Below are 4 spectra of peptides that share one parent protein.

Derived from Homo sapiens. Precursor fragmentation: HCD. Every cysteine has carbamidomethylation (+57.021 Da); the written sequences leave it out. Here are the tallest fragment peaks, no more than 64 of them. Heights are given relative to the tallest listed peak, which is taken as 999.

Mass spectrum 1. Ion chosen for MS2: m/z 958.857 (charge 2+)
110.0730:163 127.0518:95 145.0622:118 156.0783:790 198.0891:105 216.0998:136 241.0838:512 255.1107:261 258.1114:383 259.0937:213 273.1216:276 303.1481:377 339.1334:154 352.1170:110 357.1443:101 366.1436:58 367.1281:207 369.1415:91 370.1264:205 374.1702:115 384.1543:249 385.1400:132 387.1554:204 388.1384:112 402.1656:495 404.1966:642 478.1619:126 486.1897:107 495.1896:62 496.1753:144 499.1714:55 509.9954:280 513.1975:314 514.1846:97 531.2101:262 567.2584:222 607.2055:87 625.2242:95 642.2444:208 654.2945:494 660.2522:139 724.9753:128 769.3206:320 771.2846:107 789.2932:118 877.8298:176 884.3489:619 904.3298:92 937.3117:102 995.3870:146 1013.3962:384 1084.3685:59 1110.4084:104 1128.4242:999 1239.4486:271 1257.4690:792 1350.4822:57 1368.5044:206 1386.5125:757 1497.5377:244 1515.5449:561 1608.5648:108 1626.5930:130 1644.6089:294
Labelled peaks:
ion	m/z
y1 +H	156.0783
y2 +F	303.1481
y3 +T	404.1966
y4 +Y	567.2584
y5 +S	654.2945
y6 +D	769.3206
y7 +D	884.3489
y8 +E	1013.3962
y9 +D	1128.4242
y10 +E	1257.4690
y11 +E	1386.5125
y12 +E	1515.5449
y13 +E	1644.6089
b2 +GS	145.0622
b3 +Q	273.1216
b4 +E	402.1656
b5 +E	531.2101
b6 +E	660.2522
b7 +E	789.2932
b8 +D	904.3298
y8-H2O	995.3870
y9-H2O	1110.4084
y10-H2O	1239.4486
y11-H2O	1368.5044
y12-H2O	1497.5377
y13-H2O	1626.5930
y14-H2O^2	877.8298
b2-H2O	127.0518
b3-H2O	255.1107
b4-H2O	384.1543
b4-NH3	385.1400
b5-H2O	513.1975
b5-NH3	514.1846
b6-H2O	642.2444
b7-H2O	771.2846
a4	374.1702
SQ-H2O internal	198.0891
SQ internal	216.0998
EE-H2O internal	241.0838
QE internal	258.1114
EE internal	259.0937
QEE-H2O internal	369.1415
EEE-H2O internal	370.1264
QEE internal	387.1554
EEE internal	388.1384
imm. H	110.0730
Rank 1: GSQEEEEDEDDSYTFH
P(correct): 99%

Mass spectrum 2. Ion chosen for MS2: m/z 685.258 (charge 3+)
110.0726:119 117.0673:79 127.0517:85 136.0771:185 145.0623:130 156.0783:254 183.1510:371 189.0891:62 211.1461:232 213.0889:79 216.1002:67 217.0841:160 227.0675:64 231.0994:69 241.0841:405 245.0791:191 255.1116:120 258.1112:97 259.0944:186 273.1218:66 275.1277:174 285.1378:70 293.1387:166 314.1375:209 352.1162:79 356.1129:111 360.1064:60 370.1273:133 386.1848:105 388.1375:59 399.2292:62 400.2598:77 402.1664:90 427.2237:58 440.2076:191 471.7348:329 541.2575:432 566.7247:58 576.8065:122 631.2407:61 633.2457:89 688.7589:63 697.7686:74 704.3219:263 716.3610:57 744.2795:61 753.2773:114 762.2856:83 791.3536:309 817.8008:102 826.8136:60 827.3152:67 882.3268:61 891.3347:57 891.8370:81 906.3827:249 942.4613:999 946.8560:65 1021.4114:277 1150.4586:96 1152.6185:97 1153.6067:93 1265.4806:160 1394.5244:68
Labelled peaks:
ion	m/z
y1 +H	156.0783
y2 +H	293.1387
y3 +F	440.2076
y4 +T	541.2575
y5 +Y	704.3219
y6 +S	791.3536
y7 +D	906.3827
y8 +D	1021.4114
y9 +E	1150.4586
y10 +D	1265.4806
y10^2	633.2457
y11 +E	1394.5244
y11^2	697.7686
y12^2 +E	762.2856
y13^2 +E	826.8136
y14^2 +E	891.3347
b2 +GS	145.0623
b3 +Q	273.1218
b4 +E	402.1664
y2-H2O	275.1277
y9-H2O^2	566.7247
y11-H2O^2	688.7589
y12-H2O^2	753.2773
y13-H2O^2	817.8008
y14-H2O^2	882.3268
y15-NH3^2	946.8560
b2-H2O	127.0517
b3-H2O	255.1116
a2	117.0673
SQ internal	216.1002
ED-CO internal	217.0841
ED-H2O internal	227.0675
EE-CO internal	231.0994
EE-H2O internal	241.0841
ED internal	245.0791
QE internal	258.1112
EE internal	259.0944
FH internal	285.1378
DED internal	360.1064
EEE-H2O internal	370.1273
TFH internal	386.1848
EEE internal	388.1375
imm. H	110.0726
imm. Y	136.0771
y13^2+i	827.3152
y14^2+i	891.8370
Rank 1: GSQEEEEDEDDSYTFHH
P(correct): 99%

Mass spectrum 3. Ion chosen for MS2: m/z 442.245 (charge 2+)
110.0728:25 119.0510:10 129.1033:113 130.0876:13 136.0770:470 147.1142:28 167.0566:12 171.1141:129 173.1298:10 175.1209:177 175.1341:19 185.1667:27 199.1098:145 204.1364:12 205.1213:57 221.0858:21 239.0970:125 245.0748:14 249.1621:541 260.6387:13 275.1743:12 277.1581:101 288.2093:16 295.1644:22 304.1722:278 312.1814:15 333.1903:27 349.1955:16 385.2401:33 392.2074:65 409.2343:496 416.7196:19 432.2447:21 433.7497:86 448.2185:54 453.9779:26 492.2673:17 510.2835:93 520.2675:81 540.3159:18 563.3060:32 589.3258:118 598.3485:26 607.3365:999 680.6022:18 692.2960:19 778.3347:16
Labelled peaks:
ion	m/z
y1 +R	175.1209
y2 +H	312.1814
y3 +P	409.2343
y4 +T	510.2835
y5 +P	607.3365
y5^2	304.1722
b2 +YL	277.1581
y3-NH3	392.2074
y5-H2O	589.3258
y5-H2O^2	295.1644
a2	249.1621
PT-CO internal	171.1141
PT internal	199.1098
imm. H	110.0728
imm. Y	136.0770
Rank 1: YLPTPHR
P(correct): 99%

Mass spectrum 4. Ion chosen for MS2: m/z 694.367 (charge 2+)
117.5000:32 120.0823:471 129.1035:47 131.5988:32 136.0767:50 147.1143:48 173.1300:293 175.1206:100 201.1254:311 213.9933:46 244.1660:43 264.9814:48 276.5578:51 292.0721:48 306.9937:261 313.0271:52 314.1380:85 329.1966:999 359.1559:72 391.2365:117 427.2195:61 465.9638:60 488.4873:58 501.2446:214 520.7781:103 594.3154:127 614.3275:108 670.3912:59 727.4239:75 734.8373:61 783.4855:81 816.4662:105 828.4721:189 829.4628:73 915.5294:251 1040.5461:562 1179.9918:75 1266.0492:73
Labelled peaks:
ion	m/z
y1 +R	175.1206
y3 +PG	329.1966
y5 +GD	501.2446
y6 +L	614.3275
y7 +L	727.4239
y8 +T	828.4721
y10 +PD	1040.5461
y10^2	520.7781
y11^2 +F	594.3154
b2 +SL	201.1254
a2	173.1300
PDT internal	314.1380
PDTL internal	427.2195
imm. F	120.0823
Rank 1: SLFPDTLLGDPGR
P(correct): 99%

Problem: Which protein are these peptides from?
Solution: Potassium voltage-gated channel subfamily A member 6 (KCNA6, P17658).

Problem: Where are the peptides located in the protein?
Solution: SLFPDTLLGDPGR (60-72), GSQEEEEDEDDSYTFH (220-235), GSQEEEEDEDDSYTFHH (220-236), YLPTPHR (512-518).

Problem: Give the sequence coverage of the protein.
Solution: That is 37 of 529 residues, so 7%.